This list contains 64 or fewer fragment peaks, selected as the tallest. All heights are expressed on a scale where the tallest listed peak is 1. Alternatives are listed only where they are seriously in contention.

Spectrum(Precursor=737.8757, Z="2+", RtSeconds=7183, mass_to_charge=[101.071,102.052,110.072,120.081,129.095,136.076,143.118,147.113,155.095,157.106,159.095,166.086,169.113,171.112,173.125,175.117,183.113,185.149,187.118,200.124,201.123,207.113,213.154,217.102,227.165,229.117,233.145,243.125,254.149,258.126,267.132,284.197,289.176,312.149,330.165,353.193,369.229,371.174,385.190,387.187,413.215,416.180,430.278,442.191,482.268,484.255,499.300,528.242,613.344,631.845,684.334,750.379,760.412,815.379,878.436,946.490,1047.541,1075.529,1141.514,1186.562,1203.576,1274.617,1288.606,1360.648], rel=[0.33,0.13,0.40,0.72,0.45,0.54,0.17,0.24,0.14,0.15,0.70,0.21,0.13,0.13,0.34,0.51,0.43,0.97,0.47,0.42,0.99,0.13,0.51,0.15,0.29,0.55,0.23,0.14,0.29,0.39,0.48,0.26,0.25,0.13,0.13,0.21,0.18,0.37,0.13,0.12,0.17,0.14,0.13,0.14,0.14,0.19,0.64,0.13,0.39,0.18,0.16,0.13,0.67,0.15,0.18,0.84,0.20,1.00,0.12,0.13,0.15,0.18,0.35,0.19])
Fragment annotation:
1075.529 → y8
201.123 → b2
946.490 → y7
120.081 → Imm-F
159.095 → Imm-W
760.412 → y6
499.300 → y4
175.117 → y1
183.113 → b2-H2O
613.344 → y5
101.071 → Imm-Q
254.149 → b3-H2O
1274.617 → y10
1203.576 → y9
157.106 → y1-H2O
416.180 → int. SAQE
482.268 → y4-NH3
1186.562 → y9-NH3
Candidate: ISAQEWFNPLNR [confident]
Theoretical neutral mass: 1473.7365 Da | Mass error: +0.3 ppm | Intensity explained: 42% | Cleavages seen: 8 of 11 | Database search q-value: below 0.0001 | Organism: Gallus gallus | Observed mass: 1473.737 Da | Stretches of unproven order: I1-S2, P9-N11

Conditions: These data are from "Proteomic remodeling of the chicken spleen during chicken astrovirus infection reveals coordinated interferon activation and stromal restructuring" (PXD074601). The sample was obtained from Gallus gallus. Spleen homogenized in SDS buffer, FASP digestion with trypsin/LysC after TCEP reduction and MMTS alkylation; nanoAcquity UPLC RP-18 160 min gradient, Q Exactive, data-dependent top-12 MS/MS, label-free quantification. The sample: strain: specific-pathogen-free White Leghorn; material: spleen; time: 4 days post-infection. The enzyme used for digestion was trypsin. MS used: Q Exactive.